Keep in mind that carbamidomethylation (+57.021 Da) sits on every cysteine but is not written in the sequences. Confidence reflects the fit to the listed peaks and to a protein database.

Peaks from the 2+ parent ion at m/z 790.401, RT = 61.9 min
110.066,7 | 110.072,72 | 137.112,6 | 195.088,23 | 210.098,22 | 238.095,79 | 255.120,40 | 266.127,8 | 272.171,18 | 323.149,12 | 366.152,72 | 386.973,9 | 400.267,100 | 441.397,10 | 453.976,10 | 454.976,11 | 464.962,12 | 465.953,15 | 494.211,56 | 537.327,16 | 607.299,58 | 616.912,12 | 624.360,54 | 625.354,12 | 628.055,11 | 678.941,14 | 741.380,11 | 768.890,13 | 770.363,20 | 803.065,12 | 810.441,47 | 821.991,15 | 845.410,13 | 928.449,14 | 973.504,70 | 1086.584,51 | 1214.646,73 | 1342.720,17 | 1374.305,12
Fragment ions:
400.267: y3
537.327: y4
624.360: y5
810.441: y6
973.504: y7
1086.584: y8
1214.646: y9
1342.720: y10
238.095: b2
366.152: b3
494.211: b4
607.299: b5
770.363: b6
210.098: a2
266.127: internal-HQ
110.072: imm. H
Leading candidate: [+43.0058]-GHQQLYWSHPRK
Match confidence: 0.99
PTMs: carbamylation on the N-terminus | Molecular formula: C71H102N24O18 | Monoisotopic mass: 1578.7804 Da | Measured neutral mass: 1578.787 Da

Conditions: Sampled organism(s): Homo sapiens. The enzyme used for digestion was trypsin. MS2 fragmentation method: HCD.